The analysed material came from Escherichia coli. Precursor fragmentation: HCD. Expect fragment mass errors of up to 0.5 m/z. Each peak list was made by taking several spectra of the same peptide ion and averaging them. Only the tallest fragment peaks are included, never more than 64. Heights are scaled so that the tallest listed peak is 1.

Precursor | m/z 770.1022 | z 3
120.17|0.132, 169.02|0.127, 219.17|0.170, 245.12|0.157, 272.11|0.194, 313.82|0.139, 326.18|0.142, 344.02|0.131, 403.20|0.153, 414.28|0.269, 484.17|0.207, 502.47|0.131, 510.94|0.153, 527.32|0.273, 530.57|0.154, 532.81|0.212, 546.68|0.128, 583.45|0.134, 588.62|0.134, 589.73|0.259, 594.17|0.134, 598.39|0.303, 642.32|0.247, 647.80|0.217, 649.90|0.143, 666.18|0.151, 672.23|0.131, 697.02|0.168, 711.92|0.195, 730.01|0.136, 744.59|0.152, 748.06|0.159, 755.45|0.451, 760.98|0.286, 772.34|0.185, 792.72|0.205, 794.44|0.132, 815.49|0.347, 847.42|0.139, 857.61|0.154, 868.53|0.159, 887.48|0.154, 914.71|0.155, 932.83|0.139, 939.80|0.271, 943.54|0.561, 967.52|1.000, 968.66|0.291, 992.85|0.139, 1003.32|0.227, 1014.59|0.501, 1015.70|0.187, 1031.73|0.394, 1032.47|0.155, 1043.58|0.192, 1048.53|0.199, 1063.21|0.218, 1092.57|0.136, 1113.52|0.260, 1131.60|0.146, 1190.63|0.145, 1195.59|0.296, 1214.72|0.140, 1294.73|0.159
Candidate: FVGPTRPLVPMVAGMLDLPVAK
Reliability: 0.99
Not ruled out: none
PTMs: none; Elemental formula: C107H178N26O26S2; Source protein: Inner membrane protein YabI (yabI, P30149); Location: 118-139; Taxon: Escherichia coli
Ions assigned: b(9) (967.52), y(9) (943.54), y(10) (1014.59), y(7) (755.45), y(20)++ (1031.73), b(11)++ (598.39), b(11) (1195.59), b(9) isotope (968.66), y(5) (527.32), y(4) (414.28), y(11) (1113.52), y(6) (642.32), y(19)++ (1003.32), b(12)++ (647.80), b(10)++ (532.81), b(9)++ or b(5)-H2O (484.17), b(14)++ or y(14)-H2O++ (711.92), y(10) isotope (1015.70), a(2) (219.17), b(8) (868.53), b(12) (1294.73)